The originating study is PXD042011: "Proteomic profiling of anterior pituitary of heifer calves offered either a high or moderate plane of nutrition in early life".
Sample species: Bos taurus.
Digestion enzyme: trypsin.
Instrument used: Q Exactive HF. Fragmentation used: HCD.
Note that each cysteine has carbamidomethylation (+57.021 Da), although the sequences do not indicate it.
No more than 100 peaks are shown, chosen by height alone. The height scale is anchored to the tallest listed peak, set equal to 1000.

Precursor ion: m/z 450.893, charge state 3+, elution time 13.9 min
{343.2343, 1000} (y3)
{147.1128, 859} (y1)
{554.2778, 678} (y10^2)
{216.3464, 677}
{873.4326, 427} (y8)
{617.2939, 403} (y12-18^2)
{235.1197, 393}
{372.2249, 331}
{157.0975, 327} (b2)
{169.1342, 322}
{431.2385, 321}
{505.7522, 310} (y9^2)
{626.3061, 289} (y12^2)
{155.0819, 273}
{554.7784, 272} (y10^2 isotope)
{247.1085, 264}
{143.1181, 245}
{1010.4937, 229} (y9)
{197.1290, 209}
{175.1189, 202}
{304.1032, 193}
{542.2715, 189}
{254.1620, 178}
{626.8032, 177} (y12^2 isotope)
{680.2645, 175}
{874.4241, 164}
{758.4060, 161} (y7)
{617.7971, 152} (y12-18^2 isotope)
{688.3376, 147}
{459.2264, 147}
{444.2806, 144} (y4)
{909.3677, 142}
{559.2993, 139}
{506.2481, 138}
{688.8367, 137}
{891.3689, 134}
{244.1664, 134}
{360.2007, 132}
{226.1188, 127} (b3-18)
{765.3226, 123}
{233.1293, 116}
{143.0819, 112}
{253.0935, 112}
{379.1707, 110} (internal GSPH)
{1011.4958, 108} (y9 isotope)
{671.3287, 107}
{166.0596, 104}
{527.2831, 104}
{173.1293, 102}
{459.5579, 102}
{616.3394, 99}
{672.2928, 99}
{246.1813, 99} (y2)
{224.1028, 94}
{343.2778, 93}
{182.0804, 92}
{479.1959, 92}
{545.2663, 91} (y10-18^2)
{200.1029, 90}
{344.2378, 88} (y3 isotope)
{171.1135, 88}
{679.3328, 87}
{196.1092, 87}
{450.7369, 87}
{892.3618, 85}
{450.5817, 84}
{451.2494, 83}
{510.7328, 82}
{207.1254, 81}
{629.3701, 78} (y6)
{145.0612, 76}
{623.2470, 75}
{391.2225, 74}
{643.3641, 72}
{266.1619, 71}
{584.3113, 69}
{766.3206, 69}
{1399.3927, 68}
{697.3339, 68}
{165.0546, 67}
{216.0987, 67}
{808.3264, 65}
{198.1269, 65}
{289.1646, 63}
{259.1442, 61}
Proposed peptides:
1) VGSPHDENATPVK (near certain)
Intensity explained: 41%; Bond coverage: 11 of 12; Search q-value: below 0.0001; Neutral mass: 1349.657 Da; Order taken from the database: N8-A9